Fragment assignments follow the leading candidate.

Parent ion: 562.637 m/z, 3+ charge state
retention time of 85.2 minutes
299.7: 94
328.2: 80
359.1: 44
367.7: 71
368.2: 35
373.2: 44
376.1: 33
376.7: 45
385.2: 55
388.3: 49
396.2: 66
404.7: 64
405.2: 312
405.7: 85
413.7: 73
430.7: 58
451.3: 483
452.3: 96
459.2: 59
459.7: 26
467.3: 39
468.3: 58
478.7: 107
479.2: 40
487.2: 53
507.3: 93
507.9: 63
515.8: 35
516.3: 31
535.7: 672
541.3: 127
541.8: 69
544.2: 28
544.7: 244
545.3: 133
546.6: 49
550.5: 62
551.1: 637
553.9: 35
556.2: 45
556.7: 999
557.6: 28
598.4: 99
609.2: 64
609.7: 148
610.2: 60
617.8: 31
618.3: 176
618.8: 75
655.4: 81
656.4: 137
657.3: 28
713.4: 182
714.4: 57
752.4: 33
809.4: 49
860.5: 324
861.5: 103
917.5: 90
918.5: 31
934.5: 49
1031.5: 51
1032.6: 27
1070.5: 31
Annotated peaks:
m/z 451.3: y1+ +K(tmtpro)
m/z 598.4: y2+ +M(ox)
m/z 299.7: y2++
m/z 655.4: y3+ +G
m/z 385.2: y4++ +N
m/z 413.7: y5++ +G
m/z 515.8: y7++ +GF
m/z 617.8: y9++ +GF
m/z 656.4: b3+ +(tmtpro)-FGF
m/z 713.4: b4+ +G
m/z 860.5: b5+ +F
m/z 430.7: b5++
m/z 917.5: b6+ +G
m/z 1031.5: b7+ +N
m/z 544.7: b8++ +G
m/z 1070.5: b8-H2O+
m/z 535.7: b8-H2O++
m/z 507.3: b7-H2O++ or y7-NH3++
m/z 556.7: precursor-H2O+++
m/z 657.3: b3+ iso1
m/z 714.4: b4+ iso1
m/z 861.5: b5+ iso1
m/z 918.5: b6+ iso1
m/z 1032.6: b7+ iso1
Hits: {"(tmtpro)-FGFGFGNGM(ox)K(tmtpro)": "almost certain, 99%"}
Molecular formula: C66[13C]14H118N14[15N]4O19S
Theoretical neutral mass: 1684.8892 Da
Bonds covered: 8 of 9
Protein: A-kinase anchor protein 8-like (AKAP8L, Q9ULX6)
Taxon: Homo sapiens
Precursor neutral mass: 1684.889 Da

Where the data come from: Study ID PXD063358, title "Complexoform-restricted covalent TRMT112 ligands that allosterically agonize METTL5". The biological material was derived from Homo sapiens. The sample: strain: Ramos; material: cells; extract: streptavidin enrichment of probe-labelled proteins (protein-directed ABPP); method: TMT multiplex, MS3, Orbitrap; multiplexed conditions: DMSO or competitors FWG-1A, FWG-1B, FWG-2A, FWG-2B (50 µM, 3 h) followed by alkyne probes FWG-3A, FWG-3B, FWG-4A, FWG-4B (10 µM, 1 h); fraction: 01. Protease used: trypsin. The fragmentation method was CID. MS2 resolution: low (0.5 m/z tolerance).